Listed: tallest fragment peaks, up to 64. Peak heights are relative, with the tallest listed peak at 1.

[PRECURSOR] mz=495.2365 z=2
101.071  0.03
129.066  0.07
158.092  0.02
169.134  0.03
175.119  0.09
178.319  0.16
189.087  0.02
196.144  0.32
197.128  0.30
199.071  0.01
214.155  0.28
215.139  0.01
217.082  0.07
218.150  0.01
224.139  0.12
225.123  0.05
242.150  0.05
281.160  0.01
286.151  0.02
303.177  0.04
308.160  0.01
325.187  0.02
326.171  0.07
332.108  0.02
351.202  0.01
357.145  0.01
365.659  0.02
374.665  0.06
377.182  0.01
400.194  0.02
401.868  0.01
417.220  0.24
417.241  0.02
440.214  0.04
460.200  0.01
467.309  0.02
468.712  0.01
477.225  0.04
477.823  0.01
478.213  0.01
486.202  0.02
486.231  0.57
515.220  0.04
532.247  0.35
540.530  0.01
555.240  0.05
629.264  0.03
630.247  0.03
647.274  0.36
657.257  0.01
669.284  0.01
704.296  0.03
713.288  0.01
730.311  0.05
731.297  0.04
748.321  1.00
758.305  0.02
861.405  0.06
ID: QITDDNQR, 0.99
PTMs: none | Monoisotopic mass: 988.4574 Da | Precursor mass error: +1.1 ppm | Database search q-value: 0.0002 | Observed mass: 988.458 Da
Annotated peaks: y6 748.321; precursor-H2O(2+) 486.231; y5 647.274; y4 532.247; int IT-H2O 197.128; a2 214.155; y3 417.220; b2-H2O 224.139; y1 175.119; b3-NH3 326.171; int TD 217.082; y6(2+) 374.665; y7 861.405; b2 242.150; b2-NH3 225.123; b5-H2O 555.240; y6-H2O 730.311; y4-NH3 515.220; y6-NH3 731.297; y2 303.177; b4-H2O 440.214; a1 101.071; y5-H2O 629.264; y5-NH3 630.247; int TD-CO 189.087; y2-NH3 286.151; y3-NH3 400.194; b3-H2O 325.187; int TDD 332.108; y6-H2O(2+) 365.659; y1-NH3 158.092; int IT 215.139; b6-H2O 669.284; int TD-H2O 199.071

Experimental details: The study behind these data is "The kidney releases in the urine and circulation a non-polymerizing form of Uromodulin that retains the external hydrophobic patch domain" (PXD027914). Conditions of this sample: organism: Homo sapiens; method: Orbitrap Fusion Lumos, trypsin digest, EThcD. Enzyme: trypsin. Fragmented using HCD.